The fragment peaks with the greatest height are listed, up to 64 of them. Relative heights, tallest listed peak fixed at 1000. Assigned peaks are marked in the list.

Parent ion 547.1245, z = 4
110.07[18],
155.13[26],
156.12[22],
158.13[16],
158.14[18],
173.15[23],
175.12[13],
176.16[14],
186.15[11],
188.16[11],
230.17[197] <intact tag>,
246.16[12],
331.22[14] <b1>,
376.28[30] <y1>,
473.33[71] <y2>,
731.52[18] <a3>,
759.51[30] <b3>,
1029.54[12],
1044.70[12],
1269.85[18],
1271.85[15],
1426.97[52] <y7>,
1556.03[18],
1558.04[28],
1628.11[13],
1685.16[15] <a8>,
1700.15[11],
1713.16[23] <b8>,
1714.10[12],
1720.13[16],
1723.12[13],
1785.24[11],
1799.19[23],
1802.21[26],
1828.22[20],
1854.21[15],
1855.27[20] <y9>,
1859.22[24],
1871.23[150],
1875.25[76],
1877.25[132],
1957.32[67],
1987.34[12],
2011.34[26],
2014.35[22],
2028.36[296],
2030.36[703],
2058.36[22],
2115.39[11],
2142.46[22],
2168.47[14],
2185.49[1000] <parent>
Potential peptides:
1) [TMT6plex]-TAK[TMT6plex]PK[TMT6plex]AAK[TMT6plex]PK[TMT6plex] 0.85
2) [TMT6plex]-TAK[TMT6plex]PK[TMT6plex]K[TMT6plex]AAPK[TMT6plex] 0.05
The evidence is split between these peptides.
Mods: a TMT 6/10/11-plex tag on the N-terminus, a TMT 6/10/11-plex tag on K3, a TMT 6/10/11-plex tag on K5, a TMT 6/10/11-plex tag on K8 and a TMT 6/10/11-plex tag on K10
Theoretical neutral mass: 2184.4696 Da
Explained intensity: 42%
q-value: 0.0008
Source protein: Histone H1.4 (H1-4, P10412)
Protein positions: 203-212
Protein's organism: Homo sapiens
Measured neutral mass: 2184.469 Da

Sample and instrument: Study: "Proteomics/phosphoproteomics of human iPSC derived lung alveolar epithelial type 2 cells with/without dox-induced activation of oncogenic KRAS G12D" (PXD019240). The sample analysed here came from Homo sapiens. Recorded for this sample: strain: iPSC line with NKX2-1 GFP and SFTPC tdTomato reporters; material: iPSC-derived alveolar epithelial type 2 cells; genotype: doxycycline-inducible KRAS G12D in AAVS1; extract: whole proteome; tmt mix: doxycycline vs vehicle. Digested with trypsin. Run on Q Exactive HF-X. Processing: isotope clusters collapsed and converted to charge 1; other peaks left as measured.